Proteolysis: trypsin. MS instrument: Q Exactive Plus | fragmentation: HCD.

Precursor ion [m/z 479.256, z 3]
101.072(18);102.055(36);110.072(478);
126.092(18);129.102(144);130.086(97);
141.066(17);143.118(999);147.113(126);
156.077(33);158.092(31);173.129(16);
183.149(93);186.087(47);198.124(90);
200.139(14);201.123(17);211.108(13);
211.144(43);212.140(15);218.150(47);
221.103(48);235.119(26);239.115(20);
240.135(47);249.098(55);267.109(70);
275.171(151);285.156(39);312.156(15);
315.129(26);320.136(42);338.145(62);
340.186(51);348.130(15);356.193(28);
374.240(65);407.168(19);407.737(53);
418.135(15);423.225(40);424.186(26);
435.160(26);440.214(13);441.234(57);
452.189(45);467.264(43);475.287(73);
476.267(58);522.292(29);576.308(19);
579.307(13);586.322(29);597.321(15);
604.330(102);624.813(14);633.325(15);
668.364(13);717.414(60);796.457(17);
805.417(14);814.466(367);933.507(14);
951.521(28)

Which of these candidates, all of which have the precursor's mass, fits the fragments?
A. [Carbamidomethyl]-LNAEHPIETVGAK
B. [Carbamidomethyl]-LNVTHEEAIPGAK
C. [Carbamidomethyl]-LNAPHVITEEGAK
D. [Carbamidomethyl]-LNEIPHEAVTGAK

Best fit: A
b and y ions matched to peaks: 15 for A, 6 for B, 7 for C and 7 for D.

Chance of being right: 90%
Fragment ions:
ion	m/z
y_1	147.11
y_2	218.15
y_3	275.17
y_4	374.24
y_5	475.29
y_6	604.33
y_7	717.41
y_8	814.47
y_8^2	407.74
y_9	951.52
y_9^2	476.27
y_11^2	576.31
y_12^2	633.33
b_2	285.16
b_3	356.19
y_1-H2O	129.10
y_1-NH3	130.09
y_2-H2O	200.14
y_2-NH3	201.12
y_6-H2O	586.32
y_8-H2O	796.46
y_9-H2O	933.51
y_9-H2O^2	467.26
y_12-NH3^2	624.81
a_1	143.12
internal NA-CO	158.09
internal PI-CO	183.15
internal NA	186.09
internal PI	211.14
internal HP	235.12
internal EH-CO	239.12
internal EH-H2O	249.10
internal EH	267.11
internal NAE	315.13
internal AEH-H2O	320.14
internal AEH	338.15
internal PIE	340.19
internal PIET	441.23
internal NAEH	452.19
internal PIETVG	597.32
immonium E	102.06
immonium H	110.07